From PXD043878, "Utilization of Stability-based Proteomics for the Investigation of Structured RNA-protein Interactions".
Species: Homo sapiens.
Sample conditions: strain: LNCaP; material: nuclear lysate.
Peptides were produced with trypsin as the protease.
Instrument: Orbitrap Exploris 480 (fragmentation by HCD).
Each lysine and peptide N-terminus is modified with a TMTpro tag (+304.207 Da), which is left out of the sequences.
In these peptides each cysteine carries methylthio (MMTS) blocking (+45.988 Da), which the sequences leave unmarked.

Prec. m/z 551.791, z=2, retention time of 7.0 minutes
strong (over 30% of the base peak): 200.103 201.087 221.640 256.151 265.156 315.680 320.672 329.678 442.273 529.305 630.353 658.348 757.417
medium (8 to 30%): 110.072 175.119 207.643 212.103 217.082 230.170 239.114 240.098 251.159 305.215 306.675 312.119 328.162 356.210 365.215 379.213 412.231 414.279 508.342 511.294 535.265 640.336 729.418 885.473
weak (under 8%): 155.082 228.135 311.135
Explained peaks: 110.072 is Imm-H, 200.103 is y2-H2O, 201.087 is y2-NH3, 305.215 is whole tag, 328.162 is y3-H2O, 379.213 is b4(2+), 414.279 is a1, 442.273 is b1, 511.294 is b2-H2O, 529.305 is b2, 630.353 is a3, 640.336 is b3-H2O, 658.348 is b3, 729.418 is a4, 757.417 is b4, 885.473 is b5
Potential peptides: {"HSEVQQA": "95%"}
Monoisotopic mass: 1101.5739 Da
Matched intensity: 48%
Backbone bonds with an ion: 5 of 6
Precursor neutral mass: 1101.567 Da
Specificity: one end was not made by the enzyme